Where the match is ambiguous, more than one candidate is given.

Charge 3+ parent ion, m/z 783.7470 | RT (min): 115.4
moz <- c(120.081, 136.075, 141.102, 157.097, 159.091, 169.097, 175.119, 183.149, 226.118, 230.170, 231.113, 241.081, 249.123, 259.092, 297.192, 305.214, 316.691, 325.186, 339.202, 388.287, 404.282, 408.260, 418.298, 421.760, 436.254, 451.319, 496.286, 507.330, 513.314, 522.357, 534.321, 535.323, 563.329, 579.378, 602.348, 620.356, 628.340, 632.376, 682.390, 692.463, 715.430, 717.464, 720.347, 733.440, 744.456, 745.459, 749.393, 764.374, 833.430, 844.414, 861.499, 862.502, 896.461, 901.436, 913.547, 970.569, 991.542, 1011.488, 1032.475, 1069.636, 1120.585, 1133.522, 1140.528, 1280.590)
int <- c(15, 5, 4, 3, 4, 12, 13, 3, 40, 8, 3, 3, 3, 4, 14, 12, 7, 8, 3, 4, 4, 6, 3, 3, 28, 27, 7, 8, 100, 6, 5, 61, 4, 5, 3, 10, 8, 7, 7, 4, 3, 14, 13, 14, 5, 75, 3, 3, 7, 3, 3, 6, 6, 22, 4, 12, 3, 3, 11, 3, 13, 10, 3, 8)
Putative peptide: [TMTpro]-MVPIPAGVFTMGTDDPQIR
Probability: 99%
Mods: a TMTpro tag on the N-terminus
Formula: C98[13C]7H170N24[15N]2O30S2
Mass error: -0.1 ppm
Intensity explained: 70%
Bonds covered: 14 of 18
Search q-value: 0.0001
Neutral mass: 2348.219 Da
What each peak is: 120.081 -> immonium F; 141.102 -> internal PA-28; 157.097 -> internal GV; 169.097 -> internal PA; 175.119 -> y1; 226.118 -> internal PQ; 231.113 -> internal FT-18; 249.123 -> internal FT; 305.214 -> tag ion; 325.186 -> internal PAGV; 339.202 -> internal PQI; 408.260 -> a1; 436.254 -> b1; 496.286 -> y4-17; 507.330 -> a2; 513.314 -> y4; 535.323 -> b2; 628.340 -> y5; 632.376 -> b3; 717.464 -> a4; 745.459 -> b4; 844.414 -> y7; 901.436 -> y8; 913.547 -> b6; 970.569 -> b7; 1032.475 -> y9; 1069.636 -> b8; 1133.522 -> y10; 1280.590 -> y11

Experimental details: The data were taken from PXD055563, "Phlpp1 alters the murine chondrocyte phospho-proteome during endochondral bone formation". organism=Mus musculus. Experimental condition: material: chondrocytes; extract: total protein (unenriched); fraction: 04. For digestion, trypsin was used. Acquisition was done on Orbitrap Fusion Lumos.